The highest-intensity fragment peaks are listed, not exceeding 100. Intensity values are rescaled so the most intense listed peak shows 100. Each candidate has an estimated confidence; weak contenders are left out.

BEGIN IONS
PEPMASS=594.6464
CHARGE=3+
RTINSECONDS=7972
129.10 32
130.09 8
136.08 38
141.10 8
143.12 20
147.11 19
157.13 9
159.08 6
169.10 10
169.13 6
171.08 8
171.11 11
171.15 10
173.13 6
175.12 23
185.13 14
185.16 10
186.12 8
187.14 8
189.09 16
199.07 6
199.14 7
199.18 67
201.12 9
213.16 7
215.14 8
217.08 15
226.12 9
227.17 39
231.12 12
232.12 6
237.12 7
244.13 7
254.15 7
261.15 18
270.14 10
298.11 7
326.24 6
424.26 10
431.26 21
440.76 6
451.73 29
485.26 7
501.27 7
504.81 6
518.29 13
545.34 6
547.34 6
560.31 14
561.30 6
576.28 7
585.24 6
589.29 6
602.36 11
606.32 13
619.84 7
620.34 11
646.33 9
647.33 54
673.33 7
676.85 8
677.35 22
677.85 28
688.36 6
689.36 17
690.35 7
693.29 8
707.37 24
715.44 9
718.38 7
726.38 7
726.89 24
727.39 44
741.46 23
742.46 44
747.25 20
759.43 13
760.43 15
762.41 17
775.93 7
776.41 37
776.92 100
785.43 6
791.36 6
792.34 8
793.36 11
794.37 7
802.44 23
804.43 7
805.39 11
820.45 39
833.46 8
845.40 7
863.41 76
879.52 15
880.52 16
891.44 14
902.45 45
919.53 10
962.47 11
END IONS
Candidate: ASYK[+57.0215]VTLVSESEGLNK (0.60) / [+57.0215]-ASYKVTLVSESEGLNK (0.10)
Too few site-determining ions to place the modification firmly.
Neutral mass: 1780.917 Da
Peak labels for the first candidate:
  129.10 y1-H2O
  130.09 y1-NH3
  136.08 Y immonium
  147.11 y1
  159.08 b2
  244.13 y2-NH3
  261.15 y2
  431.26 y4
  589.29 b5-NH3
  606.32 b5
  647.33 y6
  689.36 b6-H2O
  707.37 b6
  802.44 b7-H2O
  820.45 b7
  845.40 y8-H2O
  863.41 y8
  919.53 b8
  962.47 y9

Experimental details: Peptides were produced with trypsin as the protease. How were the spectra acquired? On Q Exactive, using HCD.